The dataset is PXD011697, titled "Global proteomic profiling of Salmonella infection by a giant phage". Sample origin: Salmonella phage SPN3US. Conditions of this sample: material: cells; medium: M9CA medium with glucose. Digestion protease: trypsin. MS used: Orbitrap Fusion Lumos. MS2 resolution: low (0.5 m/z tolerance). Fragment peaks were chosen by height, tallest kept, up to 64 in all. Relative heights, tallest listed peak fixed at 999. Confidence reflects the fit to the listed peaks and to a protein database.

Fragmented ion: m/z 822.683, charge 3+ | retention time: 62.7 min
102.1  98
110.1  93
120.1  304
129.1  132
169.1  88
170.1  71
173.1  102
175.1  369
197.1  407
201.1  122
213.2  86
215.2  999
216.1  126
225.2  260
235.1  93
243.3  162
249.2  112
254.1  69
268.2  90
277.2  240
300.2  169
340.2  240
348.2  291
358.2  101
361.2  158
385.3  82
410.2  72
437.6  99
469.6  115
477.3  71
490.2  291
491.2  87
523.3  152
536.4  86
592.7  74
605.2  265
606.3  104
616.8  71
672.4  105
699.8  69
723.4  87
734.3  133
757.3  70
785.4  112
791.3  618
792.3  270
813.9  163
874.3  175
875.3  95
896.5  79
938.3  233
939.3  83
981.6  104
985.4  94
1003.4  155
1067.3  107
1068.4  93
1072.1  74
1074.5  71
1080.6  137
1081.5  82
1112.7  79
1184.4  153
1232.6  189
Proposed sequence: EIDFGNTHLAETAEM[+15.9949]GEDEADR, almost certain, 99%
Modifications: oxidation on M15 | Matched intensity: 51% | Bond coverage: 11 of 21 | Source protein: Uncharacterized protein (SPN3US_0039, G5DED2) | Protein positions: 159-180
Fragment assignments: 102.1 a1, 110.1 immonium H, 120.1 immonium F, 175.1 y1, 215.2 a2, 225.2 b2-H2O, 243.3 b2, 340.2 b3-H2O, 358.2 b3, 361.2 y3, 477.3 a4, 490.2 y4, 491.2 y4 iso1, 605.2 y5, 606.3 y5 iso1, 734.3 y6, 791.3 y7, 792.3 y7 iso1, 938.3 y8, 939.3 y8 iso1, 981.6 y18²⁺, 1067.3 y9, 1112.7 y20²⁺